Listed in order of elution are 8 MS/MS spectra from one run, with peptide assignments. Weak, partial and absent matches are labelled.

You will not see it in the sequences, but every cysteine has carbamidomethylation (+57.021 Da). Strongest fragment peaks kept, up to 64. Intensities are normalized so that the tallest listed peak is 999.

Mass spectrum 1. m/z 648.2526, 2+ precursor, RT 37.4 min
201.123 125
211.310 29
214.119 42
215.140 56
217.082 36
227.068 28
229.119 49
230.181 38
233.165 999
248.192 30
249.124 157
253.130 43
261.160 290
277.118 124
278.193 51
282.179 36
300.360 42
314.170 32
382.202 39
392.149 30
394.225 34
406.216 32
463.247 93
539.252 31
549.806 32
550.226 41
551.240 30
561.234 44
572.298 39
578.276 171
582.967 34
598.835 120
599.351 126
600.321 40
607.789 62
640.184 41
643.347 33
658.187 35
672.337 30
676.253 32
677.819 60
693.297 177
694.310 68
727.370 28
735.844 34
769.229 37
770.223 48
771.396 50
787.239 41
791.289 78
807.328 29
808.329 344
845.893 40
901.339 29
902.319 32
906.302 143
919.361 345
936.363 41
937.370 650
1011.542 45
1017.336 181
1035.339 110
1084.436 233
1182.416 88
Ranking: {"LFEDDDS(ph)NEK(+4)": "confident, 99%"}
Mass error: +0.2 ppm; Protein match: 17S U2 SnRNP complex component HTATSF1 (HTATSF1, O43719); Protein positions: 696-705; Protein's organism: Homo sapiens; Order taken from the database: D6-S7, N8-K10
Annotation:
233.17 → a2+
249.12 → int(FE-CO)
261.16 → b2+
277.12 → int(FE)
392.15 → int(FED)
394.23 → y3+
463.25 → y4-H3PO4+
578.28 → y5-H3PO4+
676.25 → y5+
693.30 → y6-H3PO4+
791.29 → y6+
808.33 → y7-H3PO4+
906.30 → y7+
937.37 → y8-H3PO4+
1017.34 → y8-H2O+
1035.34 → y8+
1084.44 → y9-H3PO4+
1182.42 → y9+

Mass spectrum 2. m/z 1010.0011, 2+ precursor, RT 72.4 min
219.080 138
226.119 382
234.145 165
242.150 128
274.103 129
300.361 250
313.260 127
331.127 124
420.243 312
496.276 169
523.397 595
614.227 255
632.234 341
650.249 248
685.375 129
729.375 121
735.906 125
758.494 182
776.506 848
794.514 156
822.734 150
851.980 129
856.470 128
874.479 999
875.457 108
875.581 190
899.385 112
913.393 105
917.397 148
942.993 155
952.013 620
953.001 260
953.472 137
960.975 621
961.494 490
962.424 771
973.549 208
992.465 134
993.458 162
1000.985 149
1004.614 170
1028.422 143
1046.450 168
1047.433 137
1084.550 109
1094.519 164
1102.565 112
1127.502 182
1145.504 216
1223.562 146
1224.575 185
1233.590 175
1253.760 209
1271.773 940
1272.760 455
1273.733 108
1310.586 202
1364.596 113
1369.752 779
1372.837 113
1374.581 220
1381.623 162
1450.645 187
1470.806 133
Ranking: {"SMGTGDTPGLEVPSS(ph)PLR(+6)K(+4)": "probable, 85%"}
Mass error: +4.3 ppm; Protein match: Zinc finger C3HC-type protein 1 (ZC3HC1, Q86WB0); Protein positions: 381-399; Protein's organism: Homo sapiens; Order taken from the database: S1-M2, G3-D6, P8-L10, P13-S15, P16-L17, R18-K19
Annotation:
219.08 → b2+
274.10 → int(TGD)
313.26 → y2+
331.13 → int(GTGD)
496.28 → int(PGLEV)
523.40 → y4+
632.23 → b7-H2O+
650.25 → b7+
685.38 → y12++
735.91 → y13++
776.51 → y7-H3PO4+
851.98 → y17-H3PO4++
856.47 → y7-H2O+
874.48 → y7+
875.58 → y8-H3PO4+
899.39 → b10-H2O+
917.40 → b10+
973.55 → y8+
1000.99 → precursor-H2O++
1004.61 → y9-H3PO4+
1046.45 → b11+
1127.50 → b12-H2O+
1145.50 → b12+
1224.58 → b13-H2O+
1271.77 → y12-H3PO4+
1369.75 → y12+
1372.84 → y13-H3PO4+
1470.81 → y13+

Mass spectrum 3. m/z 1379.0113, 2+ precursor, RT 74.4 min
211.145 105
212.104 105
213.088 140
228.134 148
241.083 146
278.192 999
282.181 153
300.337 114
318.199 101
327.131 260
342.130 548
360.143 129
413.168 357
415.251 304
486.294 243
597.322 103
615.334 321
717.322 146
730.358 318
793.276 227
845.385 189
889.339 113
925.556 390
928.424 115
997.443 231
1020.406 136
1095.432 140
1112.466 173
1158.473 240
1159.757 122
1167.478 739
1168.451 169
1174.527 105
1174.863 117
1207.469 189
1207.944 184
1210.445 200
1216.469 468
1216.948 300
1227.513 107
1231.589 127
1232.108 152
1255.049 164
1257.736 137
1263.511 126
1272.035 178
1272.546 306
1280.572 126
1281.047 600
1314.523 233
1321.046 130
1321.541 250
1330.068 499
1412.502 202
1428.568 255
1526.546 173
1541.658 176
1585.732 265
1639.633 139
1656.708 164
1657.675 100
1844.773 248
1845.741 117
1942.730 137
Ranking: {"INPDNYGMDLNSDDS(ph)T(ph)DDEAHPR(+6)": "confident, 99%"}
Mass error: +1.4 ppm; Protein match: Inner centromere protein (INCENP, Q9NQS7); Protein positions: 817-839; Protein's organism: Homo sapiens; Order taken from the database: I1-N2, P3-Y6, G7-D9, L10-T16, P22-R23
Annotation:
228.13 → b2+
278.19 → y2+
327.13 → int(NPD)
415.25 → y3+
486.29 → y4+
597.32 → y5-H2O+
615.33 → y5+
717.32 → b6+
730.36 → y6+
845.39 → y7+
928.42 → y8-H3PO4+
1020.41 → b9+
1210.45 → y10-H3PO4+
1216.47 → y21-H3PO4++
1412.50 → y12-H3PO4+
1526.55 → y13-H3PO4+
1639.63 → y14-H3PO4+
1942.73 → y17-H3PO4+

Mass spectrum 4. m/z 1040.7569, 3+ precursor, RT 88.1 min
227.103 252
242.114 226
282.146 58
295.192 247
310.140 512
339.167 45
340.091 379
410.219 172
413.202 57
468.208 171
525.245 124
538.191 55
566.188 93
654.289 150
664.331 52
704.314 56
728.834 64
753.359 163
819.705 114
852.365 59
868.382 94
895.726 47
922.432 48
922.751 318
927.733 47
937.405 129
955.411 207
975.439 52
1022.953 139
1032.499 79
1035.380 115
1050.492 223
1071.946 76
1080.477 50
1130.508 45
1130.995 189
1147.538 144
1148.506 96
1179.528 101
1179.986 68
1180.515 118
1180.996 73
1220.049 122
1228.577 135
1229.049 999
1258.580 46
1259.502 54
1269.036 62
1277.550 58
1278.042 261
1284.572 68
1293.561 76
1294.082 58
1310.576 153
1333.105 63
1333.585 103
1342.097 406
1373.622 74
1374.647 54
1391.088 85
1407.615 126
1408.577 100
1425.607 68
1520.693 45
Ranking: {"SAT(ph)PEPVTDNR(+6)DVEDMELS(ph)DVEDDGSK(+4)": "possible, 60%", "S(ph)ATPEPVTDNR(+6)DVEDMELS(ph)DVEDDGSK(+4)": "possible, 40%"}
Protein match: Regulation of nuclear pre-mRNA domain-containing protein 2 (RPRD2, Q5VT52); Protein positions: 356-382; Protein's organism: Homo sapiens
Annotation under the best match:
227.10 → int(PE)
242.11 → b3-H3PO4+
295.19 → y3+
339.17 → b4-H3PO4+
340.09 → b3+
410.22 → y4+
413.20 → int(PVTD)
468.21 → b5-H3PO4+
525.25 → y5+
538.19 → a5+
566.19 → b5+
654.29 → y6+
664.33 → b7-H3PO4+
753.36 → y7+
868.38 → y8+
927.73 → y24+++
937.41 → y9-H3PO4+
1022.95 → y18-H3PO4++
1035.38 → y9+
1050.49 → y10-H3PO4+
1071.95 → y18++
1080.48 → y19-H3PO4++
1131.00 → y20-H3PO4++
1179.53 → y11-H3PO4+
1179.99 → y20++
1180.52 → y21-H3PO4++
1229.05 → y22-H3PO4++
1259.50 → y11-H2O+
1269.04 → y22-H2O++
1278.04 → y22++
1293.56 → y23-H3PO4++
1310.58 → y12-H3PO4+
1342.10 → y24-H3PO4++
1391.09 → y24++
1425.61 → y13-H3PO4+

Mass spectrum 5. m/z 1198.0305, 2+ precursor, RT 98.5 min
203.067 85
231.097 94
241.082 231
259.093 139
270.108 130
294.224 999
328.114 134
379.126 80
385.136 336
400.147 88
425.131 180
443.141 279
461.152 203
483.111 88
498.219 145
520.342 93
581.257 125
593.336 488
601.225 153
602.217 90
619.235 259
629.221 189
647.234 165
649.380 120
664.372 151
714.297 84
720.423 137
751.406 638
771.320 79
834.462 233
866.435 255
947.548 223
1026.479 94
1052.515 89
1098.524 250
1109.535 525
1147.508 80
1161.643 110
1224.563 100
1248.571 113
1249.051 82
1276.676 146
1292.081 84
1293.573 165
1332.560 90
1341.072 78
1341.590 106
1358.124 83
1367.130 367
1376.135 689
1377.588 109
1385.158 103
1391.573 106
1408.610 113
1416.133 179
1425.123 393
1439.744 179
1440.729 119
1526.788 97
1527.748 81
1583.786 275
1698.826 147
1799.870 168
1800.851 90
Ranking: {"S(ph)AEDLTDGSYDDVLNAEQLQK(+4)": "confident, 99%"}
Mass error: +2.1 ppm; Order taken from the database: S1-D4, D12-V13, Q18-K21
Annotation:
270.11 → b3-H3PO4+
385.14 → b4-H3PO4+
483.11 → b4+
498.22 → b5-H3PO4+
520.34 → y4+
649.38 → y5+
714.30 → b7-H3PO4+
720.42 → y6+
771.32 → b8-H3PO4+
834.46 → y7+
947.55 → y8+
1161.64 → y10+
1276.68 → y11+
1439.74 → y12+
1526.79 → y13+
1583.79 → y14+
1698.83 → y15+
1799.87 → y16+

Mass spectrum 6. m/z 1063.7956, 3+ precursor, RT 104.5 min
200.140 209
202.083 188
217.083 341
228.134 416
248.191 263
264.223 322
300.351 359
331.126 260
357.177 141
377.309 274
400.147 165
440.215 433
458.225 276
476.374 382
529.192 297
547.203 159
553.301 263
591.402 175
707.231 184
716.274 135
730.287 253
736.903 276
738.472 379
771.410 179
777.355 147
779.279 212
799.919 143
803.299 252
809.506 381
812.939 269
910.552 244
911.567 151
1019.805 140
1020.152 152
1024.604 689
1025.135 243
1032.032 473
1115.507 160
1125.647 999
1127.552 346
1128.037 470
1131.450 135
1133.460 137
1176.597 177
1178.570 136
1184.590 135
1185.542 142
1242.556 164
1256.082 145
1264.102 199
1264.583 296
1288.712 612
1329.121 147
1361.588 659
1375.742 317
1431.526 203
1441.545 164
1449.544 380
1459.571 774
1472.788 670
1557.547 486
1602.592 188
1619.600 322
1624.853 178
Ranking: {"TDNSECISSHCGTTS(ph)PSYTNTAFDVLLK(+4)": "probable, 90%"}
Mass error: +1.0 ppm; Protein match: Zinc finger protein 40 (HIVEP1, P15822); Protein positions: 174-201; Protein's organism: Homo sapiens; Order taken from the database: T1-D2, S4-E5, S8-H10, C11-T13, T14-S15, L27-K28
Annotation:
202.08 → int(NS)
217.08 → b2+
264.22 → y2+
331.13 → b3+
377.31 → y3+
400.15 → b4-H2O+
476.37 → y4+
529.19 → b5-H2O+
547.20 → b5+
591.40 → y5+
707.23 → b6+
716.27 → b13-H2O++
736.90 → y13++
738.47 → y6+
771.41 → y14-H3PO4++
803.30 → b7-NH3+
809.51 → y7+
910.55 → y8+
1024.60 → y9+
1125.65 → y10+
1131.45 → b10+
1185.54 → y21++
1288.71 → y11+
1375.74 → y12+
1431.53 → b13-H2O+
1449.54 → b13+
1472.79 → y13+
1619.60 → b15-H3PO4+

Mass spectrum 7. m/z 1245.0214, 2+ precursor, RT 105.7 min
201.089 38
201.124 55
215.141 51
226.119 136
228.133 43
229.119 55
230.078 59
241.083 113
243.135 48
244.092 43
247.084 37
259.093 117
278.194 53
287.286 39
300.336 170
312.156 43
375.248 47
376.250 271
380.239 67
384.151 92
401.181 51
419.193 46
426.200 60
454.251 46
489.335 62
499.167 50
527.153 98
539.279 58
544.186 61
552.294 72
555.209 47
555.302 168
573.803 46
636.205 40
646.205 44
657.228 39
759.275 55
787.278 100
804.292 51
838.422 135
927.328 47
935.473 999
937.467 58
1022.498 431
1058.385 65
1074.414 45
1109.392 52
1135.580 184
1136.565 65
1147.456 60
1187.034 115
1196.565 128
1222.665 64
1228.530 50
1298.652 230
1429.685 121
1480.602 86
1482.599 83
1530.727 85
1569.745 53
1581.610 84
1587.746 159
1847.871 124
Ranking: {"QADS(ph)CPYGTMYLSPPADTSWR(+6)": "confident, 99%"}
Mass error: +4.4 ppm; Protein match: CREB-regulated transcription coactivator 1 (CRTC1, Q6UUV9); Protein positions: 127-147; Protein's organism: Homo sapiens; Order taken from the database: Q1-C5, P6-Y7, P15-D17, S19-R21
Annotation:
201.12 → int(LS)
384.15 → b4-H3PO4+
419.19 → int(PYGT)
454.25 → y3+
544.19 → b5-H3PO4+
555.30 → y4+
804.29 → b7-H3PO4+
838.42 → y7+
935.47 → y8+
1022.50 → y9+
1135.58 → y10+
1298.65 → y11+
1429.69 → y12+
1530.73 → y13+
1569.75 → y14-H2O+
1587.75 → y14+
1847.87 → y16+

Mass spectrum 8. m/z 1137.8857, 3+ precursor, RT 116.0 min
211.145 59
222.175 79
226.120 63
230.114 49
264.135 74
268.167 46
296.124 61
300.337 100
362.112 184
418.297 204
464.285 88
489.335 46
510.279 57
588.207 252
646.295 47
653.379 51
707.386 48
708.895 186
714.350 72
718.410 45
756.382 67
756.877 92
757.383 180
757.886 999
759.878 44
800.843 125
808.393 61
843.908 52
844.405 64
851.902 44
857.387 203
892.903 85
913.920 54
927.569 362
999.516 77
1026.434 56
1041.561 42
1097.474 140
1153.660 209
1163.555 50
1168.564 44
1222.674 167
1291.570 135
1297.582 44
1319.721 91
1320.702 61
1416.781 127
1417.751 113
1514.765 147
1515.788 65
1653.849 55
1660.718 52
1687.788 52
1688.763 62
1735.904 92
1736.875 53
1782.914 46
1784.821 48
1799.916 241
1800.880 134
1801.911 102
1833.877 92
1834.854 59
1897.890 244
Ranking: {"IPPM(ox)LS(ph)PVHVQDSTDLAPPS(ph)PEPPMLAPVAK(+4)": "likely, 80%", "IPPM(ox)LSPVHVQDS(ph)TDLAPPS(ph)PEPPMLAPVAK(+4)": "unlikely, 5%"}
Protein match: Transcription initiation factor TFIID subunit 3 (TAF3, Q5VWG9); Protein positions: 224-254; Protein's organism: Homo sapiens
Annotation under the best match:
211.15 → b2+
222.18 → y2+
268.17 → int(APV)
362.11 → int(PPS(ph))
418.30 → y4+
464.29 → y9++
489.34 → y5+
510.28 → int(PPMLA)
588.21 → int(PPS(ph)PE)
708.90 → y14-H3PO4++
757.89 → y14++
808.39 → b15-H3PO4++
857.39 → b15++
913.92 → b16++
927.57 → y9+
1153.66 → y11+
1222.67 → y12-H3PO4+
1291.57 → b23++
1416.78 → y14-H3PO4+
1514.77 → y14+
1799.92 → b17-H3PO4+
1833.88 → b17-CH4SO+
1897.89 → b17+

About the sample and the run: organism=Homo sapiens. Recorded for this sample: strain: Jurkat (CD22BBz CAR clone) co-incubated with NALM6; material: cells; time: 15 min co-incubation; extract: phosphopeptides (TiO2 and Fe-NTA enrichment); fraction: high pH fraction 6. The proteins were cleaved with trypsin. Spectra from Q Exactive HF-X, fragmentation method HCD.